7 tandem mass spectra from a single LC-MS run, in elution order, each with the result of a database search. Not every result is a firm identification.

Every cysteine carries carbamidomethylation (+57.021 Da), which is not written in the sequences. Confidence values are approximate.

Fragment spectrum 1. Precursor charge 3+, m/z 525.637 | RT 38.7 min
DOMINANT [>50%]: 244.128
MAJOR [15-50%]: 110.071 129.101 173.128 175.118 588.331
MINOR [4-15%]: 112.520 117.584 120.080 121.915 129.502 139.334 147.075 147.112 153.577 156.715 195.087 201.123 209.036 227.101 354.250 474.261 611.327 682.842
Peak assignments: {"immonium H": 110.071, "y1": 175.118, "y4": 474.261, "y11++": 588.331, "y5": 611.327}
Assignment: KTGLPPGTLVHIGER
Confidence in the match: 90%
Close rivals: -

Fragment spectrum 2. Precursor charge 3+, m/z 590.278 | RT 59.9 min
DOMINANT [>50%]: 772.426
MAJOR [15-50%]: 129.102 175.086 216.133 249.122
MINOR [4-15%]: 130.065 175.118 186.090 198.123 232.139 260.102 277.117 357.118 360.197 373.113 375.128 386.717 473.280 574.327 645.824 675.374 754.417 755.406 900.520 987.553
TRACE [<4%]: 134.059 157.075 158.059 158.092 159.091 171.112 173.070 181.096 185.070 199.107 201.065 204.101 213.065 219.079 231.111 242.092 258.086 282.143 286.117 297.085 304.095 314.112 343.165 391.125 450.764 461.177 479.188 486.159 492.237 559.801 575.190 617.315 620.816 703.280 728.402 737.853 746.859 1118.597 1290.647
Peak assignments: {"y1-NH3": 158.092, "immonium W": 159.091, "PT-CO internal": 171.112, "y1": 175.118, "PT-H2O internal": 181.096, "SK-H2O internal": 198.123, "PT internal": 199.107, "SK internal": 216.133, "MS internal": 219.079, "y2": 232.139, "a2": 249.122, "W[+15.9949]G internal": 260.102, "b2": 277.117, "GDM internal": 304.095, "y3": 360.197, "W[+15.9949]GD internal": 375.128, "y7++": 386.717, "GDMS internal": 391.125, "y8++": 450.764, "b3-H2O": 461.177, "y4": 473.280, "b3": 479.188, "y10++": 559.801, "y5": 574.327, "y11++": 617.315, "y12++": 645.824, "y6": 675.374, "y13-H2O++": 737.853, "y13++": 746.859, "y7-H2O": 754.417, "y7-NH3": 755.406, "y7": 772.426, "y8": 900.520, "y9": 987.553, "y10": 1118.597, "y12": 1290.647}
Assignment: FEW[+15.9949]GDMSKPTTLQGR
Confidence in the match: 99%
Close rivals: -

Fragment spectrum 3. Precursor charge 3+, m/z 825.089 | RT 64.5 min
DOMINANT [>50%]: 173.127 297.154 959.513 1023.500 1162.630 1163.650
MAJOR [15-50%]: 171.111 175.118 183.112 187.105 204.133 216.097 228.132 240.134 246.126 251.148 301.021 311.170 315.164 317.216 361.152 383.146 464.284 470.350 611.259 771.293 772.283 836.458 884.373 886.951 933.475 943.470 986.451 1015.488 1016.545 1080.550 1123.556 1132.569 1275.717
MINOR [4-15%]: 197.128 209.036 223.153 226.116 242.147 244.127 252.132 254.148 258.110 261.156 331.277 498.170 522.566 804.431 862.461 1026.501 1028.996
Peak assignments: {"y2-NH3": 187.105, "y2": 204.133, "GVS-H2O internal": 226.116, "b3": 228.132, "GVS internal": 244.127, "b4-H2O": 297.154, "b4": 315.164, "y3": 317.216, "SIC internal": 361.152, "NMH internal": 383.146, "y4": 464.284, "DNMH internal": 498.170, "y7": 836.458, "y15++": 886.951, "y17++": 1023.500, "y19++": 1123.556, "y10": 1162.630, "y11": 1275.717}
Assignment: AGVSICIDNMHIPTKKEDFIGK
Confidence in the match: 90%
Close rivals: -

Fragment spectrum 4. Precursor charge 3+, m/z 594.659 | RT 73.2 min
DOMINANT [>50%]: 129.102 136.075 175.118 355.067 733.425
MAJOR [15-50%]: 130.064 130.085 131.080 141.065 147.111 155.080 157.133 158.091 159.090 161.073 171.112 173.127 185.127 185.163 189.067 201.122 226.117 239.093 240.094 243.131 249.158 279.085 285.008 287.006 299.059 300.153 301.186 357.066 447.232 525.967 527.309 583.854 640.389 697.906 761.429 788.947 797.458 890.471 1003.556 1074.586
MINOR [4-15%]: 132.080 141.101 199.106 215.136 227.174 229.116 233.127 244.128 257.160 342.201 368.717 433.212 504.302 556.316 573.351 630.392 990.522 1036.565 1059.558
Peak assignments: {"y1-NH3": 158.091, "a2": 161.073, "y1": 175.118, "b2": 189.067, "ADL internal": 300.153, "DLL internal": 342.201, "y9++": 527.309, "y10++": 583.854, "y11++": 640.389, "y12++": 697.906, "y13++": 733.425, "y14-NH3++": 788.947, "y14++": 797.458}
Assignment: GMQADLLVIEGNPLRR
Confidence in the match: 90%
Close rivals: -
Apparently also in the isolation window: LAIEMQTLLR, charge 2, m/z 594.34; its peaks: b2 185.127, y5 630.392, y6 761.429, y7 890.471, y8 1003.556, y9 1074.586

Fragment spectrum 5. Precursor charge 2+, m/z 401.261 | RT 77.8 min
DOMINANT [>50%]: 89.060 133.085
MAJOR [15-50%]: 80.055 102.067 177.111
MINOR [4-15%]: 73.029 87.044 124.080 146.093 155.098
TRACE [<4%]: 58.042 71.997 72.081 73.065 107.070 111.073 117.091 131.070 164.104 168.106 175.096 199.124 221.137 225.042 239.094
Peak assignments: {"immonium V": 72.081}
Assignment: SLLTVLR
Confidence in the match: 60%
Close rivals: -

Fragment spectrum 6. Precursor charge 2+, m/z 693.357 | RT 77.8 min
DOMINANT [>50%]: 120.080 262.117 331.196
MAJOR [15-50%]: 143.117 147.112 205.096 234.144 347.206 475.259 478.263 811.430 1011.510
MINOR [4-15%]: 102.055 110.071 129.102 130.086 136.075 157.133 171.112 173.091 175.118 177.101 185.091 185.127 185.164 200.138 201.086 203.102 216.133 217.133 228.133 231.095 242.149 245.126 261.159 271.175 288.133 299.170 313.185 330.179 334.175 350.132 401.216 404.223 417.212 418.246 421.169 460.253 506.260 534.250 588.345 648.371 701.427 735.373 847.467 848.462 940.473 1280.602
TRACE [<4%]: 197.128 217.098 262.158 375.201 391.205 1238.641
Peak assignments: {"immonium E": 102.055, "immonium F": 120.080, "y1-H2O": 129.102, "y1-NH3": 130.086, "immonium Y": 136.075, "GL-CO internal": 143.117, "y1": 147.112, "LA-CO internal": 157.133, "GL internal": 171.112, "AE-CO internal": 173.091, "a2": 177.101, "PS internal": 185.091, "LA internal": 185.127, "AE internal": 201.086, "b2": 205.096, "y2-H2O": 216.133, "FP-CO internal": 217.133, "GGL internal": 228.133, "y2": 234.144, "GLA internal": 242.149, "FP internal": 245.126, "IF internal": 261.159, "b3": 262.117, "GGLA internal": 299.170, "y3-H2O": 313.185, "y3": 331.196, "YGI internal": 334.175, "a4": 347.206, "EYG internal": 350.132, "b4": 375.201, "AEYG internal": 421.169, "y4-H2O": 460.253, "y4": 478.263, "y9++": 506.260, "y6": 648.371, "y7": 811.430, "y8": 940.473, "y9": 1011.510, "y12": 1238.641}
Assignment: FGGLAEYGIFPSK
Confidence in the match: 99%
Close rivals: -

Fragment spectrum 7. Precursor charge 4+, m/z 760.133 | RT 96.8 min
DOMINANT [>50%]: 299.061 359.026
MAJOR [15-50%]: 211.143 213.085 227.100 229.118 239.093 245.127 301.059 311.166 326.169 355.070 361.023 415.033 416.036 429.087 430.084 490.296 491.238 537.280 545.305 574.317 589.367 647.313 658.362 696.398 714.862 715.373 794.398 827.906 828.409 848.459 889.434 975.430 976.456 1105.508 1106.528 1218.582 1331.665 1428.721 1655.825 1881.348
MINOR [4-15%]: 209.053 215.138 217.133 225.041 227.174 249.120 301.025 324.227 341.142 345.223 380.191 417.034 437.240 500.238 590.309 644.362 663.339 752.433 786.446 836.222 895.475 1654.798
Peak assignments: {"b2-NH3": 227.100, "PVN internal": 311.166, "PLL internal": 324.227, "y4": 500.238, "y5": 647.313, "b6": 658.362, "y12++": 714.862, "y14++": 827.906, "y14++ isotope": 828.409, "y7": 889.434, "y8": 976.456, "y9": 1105.508, "y10": 1218.582, "y11": 1331.665, "y12": 1428.721, "y14": 1654.798}
Assignment: KDAPFVPVNCAAIPEPLLESELFGHMR
Confidence in the match: 90%
Close rivals: -

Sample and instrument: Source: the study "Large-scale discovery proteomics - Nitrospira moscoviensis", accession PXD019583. This one is from Nitrospira moscoviensis. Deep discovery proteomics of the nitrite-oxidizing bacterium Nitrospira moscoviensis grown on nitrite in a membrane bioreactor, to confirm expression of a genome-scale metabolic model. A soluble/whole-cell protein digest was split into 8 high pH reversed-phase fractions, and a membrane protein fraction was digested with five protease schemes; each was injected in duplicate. Recorded for this sample: run type: fraction series; strain: M-1; genome: NZ_CP011801.1; material: cells; medium: NOB mineral salts medium with nitrite; setting: membrane bioreactor, steady state; extract: soluble protein fraction, high pH reversed-phase fractionated; fraction: high pH fraction 6. The digestion used trypsin. These spectra were measured on Q Exactive.